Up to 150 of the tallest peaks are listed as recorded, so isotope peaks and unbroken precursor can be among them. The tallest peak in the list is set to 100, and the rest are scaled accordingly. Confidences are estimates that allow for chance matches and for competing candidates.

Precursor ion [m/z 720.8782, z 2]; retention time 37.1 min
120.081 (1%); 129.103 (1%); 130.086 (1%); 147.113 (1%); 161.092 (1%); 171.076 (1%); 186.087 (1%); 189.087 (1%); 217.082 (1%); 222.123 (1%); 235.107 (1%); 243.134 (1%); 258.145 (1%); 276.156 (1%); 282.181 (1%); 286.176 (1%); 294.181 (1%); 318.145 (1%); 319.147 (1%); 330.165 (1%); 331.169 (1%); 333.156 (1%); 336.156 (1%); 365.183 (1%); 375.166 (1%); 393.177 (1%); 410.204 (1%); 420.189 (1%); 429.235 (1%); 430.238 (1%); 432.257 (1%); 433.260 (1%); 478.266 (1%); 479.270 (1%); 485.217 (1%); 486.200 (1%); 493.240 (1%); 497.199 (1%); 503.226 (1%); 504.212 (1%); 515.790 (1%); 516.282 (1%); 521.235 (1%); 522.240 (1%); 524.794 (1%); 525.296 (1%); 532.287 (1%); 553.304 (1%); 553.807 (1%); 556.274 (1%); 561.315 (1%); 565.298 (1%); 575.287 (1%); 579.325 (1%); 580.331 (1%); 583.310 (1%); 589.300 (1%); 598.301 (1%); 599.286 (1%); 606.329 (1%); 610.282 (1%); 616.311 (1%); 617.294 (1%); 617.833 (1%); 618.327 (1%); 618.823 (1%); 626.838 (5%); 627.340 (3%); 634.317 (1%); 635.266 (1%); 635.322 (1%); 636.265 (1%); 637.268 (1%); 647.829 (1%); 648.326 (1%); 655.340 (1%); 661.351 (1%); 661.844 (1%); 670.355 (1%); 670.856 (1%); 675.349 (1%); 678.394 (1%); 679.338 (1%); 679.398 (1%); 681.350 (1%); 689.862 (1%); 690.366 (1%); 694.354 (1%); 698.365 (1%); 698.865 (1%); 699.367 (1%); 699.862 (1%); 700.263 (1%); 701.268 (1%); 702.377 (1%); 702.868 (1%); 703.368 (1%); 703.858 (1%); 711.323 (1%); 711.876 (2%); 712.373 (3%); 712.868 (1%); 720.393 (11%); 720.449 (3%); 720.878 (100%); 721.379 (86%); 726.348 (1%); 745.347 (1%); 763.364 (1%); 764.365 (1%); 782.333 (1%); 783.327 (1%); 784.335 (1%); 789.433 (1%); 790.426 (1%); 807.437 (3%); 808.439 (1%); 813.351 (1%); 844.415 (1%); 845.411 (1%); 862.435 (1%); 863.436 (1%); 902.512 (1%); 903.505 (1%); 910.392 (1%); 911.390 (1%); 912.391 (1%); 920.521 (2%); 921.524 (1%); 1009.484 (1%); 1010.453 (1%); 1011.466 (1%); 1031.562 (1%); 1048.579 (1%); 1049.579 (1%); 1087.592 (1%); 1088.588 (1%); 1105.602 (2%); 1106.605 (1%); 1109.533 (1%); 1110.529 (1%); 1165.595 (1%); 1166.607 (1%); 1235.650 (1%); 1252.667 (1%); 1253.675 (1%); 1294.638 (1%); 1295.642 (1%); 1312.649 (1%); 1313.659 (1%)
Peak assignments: y1 147.113, y2 276.156, y3 432.257, y4 579.325, y5 678.394, y6 807.437, y7 920.521, y8 1048.579, y8(2+) 524.794, y9 1105.602, y9(2+) 553.304, y10 1252.667, y10(2+) 626.838, y11(2+) 670.355, b2 189.087, b3 336.156, b4 393.177, b5 521.235, b6 634.317, b7 763.364, b8 862.435, b10 1165.595, b10(2+) 583.310, b11 1294.638, b11(2+) 647.829, y1-H2O 129.103, y1-NH3 130.086, y2-H2O 258.145, y4-H2O 561.315, y6-H2O 789.433, y7-H2O 902.512, y8-NH3 1031.562, y8-H2O(2+) 515.790, y8-NH3(2+) 516.282, y9-H2O 1087.592, y10-NH3 1235.650, y10-H2O(2+) 617.833, y10-NH3(2+) 618.327, y11-H2O(2+) 661.351, y11-NH3(2+) 661.844, b2-H2O 171.076, b3-H2O 318.145, b4-H2O 375.166, b5-H2O 503.226, b5-NH3 504.212, b6-H2O 616.311, b6-NH3 617.294, b7-H2O 745.347, b8-H2O 844.415, a2 161.092, a4 365.183, a5 493.240, a6 606.329, prec-H2O(2+) 711.876, prec(2+) 720.878, internal-GQ 186.087, internal-SF 235.107, internal-LE 243.134, internal-FGQ 333.156, internal-SFGQ 420.189, internal-EVFR 532.287, imm. F 120.081, b3-H2O isotope 319.147, y3 isotope 433.260, b5 isotope 522.240, y8(2+) isotope 525.296, y9(2+) isotope 553.807, y4 isotope 580.331, y10-NH3(2+) isotope 618.823, y10(2+) isotope 627.340, b6 isotope 635.322, b11(2+) isotope 648.326, y11(2+) isotope 670.856, y5 isotope 679.398, prec-H2O(2+) isotope 712.373, prec(2+) isotope 721.379, b7 isotope 764.365, y6 isotope 808.439, b8-H2O isotope 845.411, b8 isotope 863.436, y7 isotope 921.524, y8 isotope 1049.579, y9 isotope 1106.605, b10 isotope 1166.607, y10 isotope 1253.675, b11 isotope 1295.642
Call: TSFGQLEVFREK [firm, 99%]
Modified residues: none
Elemental formula: C65H101N17O20
Calculated monoisotopic mass: 1439.7409 Da
Share of listed intensity explained: 90%
Bond coverage: 11 of 11
Observed mass: 1439.742 Da
Stretches of unproven order: none

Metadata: Conditions of this sample: run type: standard. The spectra were recorded with HCD fragmentation. No biological sample was used; the peptides were synthesised.